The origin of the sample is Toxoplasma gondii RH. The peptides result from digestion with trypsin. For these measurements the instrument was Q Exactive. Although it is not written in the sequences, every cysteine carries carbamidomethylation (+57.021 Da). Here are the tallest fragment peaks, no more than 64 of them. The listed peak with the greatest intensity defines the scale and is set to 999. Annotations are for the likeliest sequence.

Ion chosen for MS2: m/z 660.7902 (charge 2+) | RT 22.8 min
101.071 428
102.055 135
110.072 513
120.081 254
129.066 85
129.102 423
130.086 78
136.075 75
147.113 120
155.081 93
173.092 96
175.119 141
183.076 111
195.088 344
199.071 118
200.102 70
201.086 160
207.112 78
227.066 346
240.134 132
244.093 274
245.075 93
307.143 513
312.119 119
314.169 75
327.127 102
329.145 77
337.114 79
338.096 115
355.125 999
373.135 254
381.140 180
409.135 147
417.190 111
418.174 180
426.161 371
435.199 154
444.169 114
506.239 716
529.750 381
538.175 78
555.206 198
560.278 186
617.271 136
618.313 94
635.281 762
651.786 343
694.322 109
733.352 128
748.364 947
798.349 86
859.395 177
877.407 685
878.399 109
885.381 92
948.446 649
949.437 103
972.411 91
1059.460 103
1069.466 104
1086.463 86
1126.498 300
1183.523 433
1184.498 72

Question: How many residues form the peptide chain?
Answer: Residues: 11.

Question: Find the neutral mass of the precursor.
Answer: It is 1319.566 Da, since (m/z − 1.00728) × 2 gives that value.

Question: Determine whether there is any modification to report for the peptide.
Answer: Negative.

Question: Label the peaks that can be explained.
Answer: y1 = 147.113, y2 = 307.143, y3 = 435.199, y4 = 506.239, y5 = 635.281, y6 = 748.364, y7 = 877.407, y8 = 948.446, b2 = 245.075, b3 = 373.135, b4 = 444.169, y1-H2O = 129.102, y1-NH3 = 130.086, y3-H2O = 417.190, y3-NH3 = 418.174, y5-H2O = 617.271, y7-H2O = 859.395, y9-H2O^2+ = 529.750, b2-H2O = 227.066, b3-H2O = 355.125, b4-H2O = 426.161, b5-H2O = 555.206, a1 = 102.055, p-H2O^2+ = 651.786, int AE-CO = 173.092, int AE-H2O = 183.076, int QA = 200.102, int AE = 201.086, int DQ = 244.093, int AEL = 314.169, int QAE = 329.145, imm. Q = 101.071

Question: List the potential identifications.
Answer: EDQAELEAQCK
Posterior probability: 0.99

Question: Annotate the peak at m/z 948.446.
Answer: m/z 948.446 corresponds to y8, i.e. the last 8 residues (AELEAQCK), charge 1+.

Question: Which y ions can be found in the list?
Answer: y1, y2, y3, y4, y5, y6, y7 and y8.

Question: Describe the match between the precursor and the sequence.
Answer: The expected m/z is 660.7904, making the error -0.4 ppm.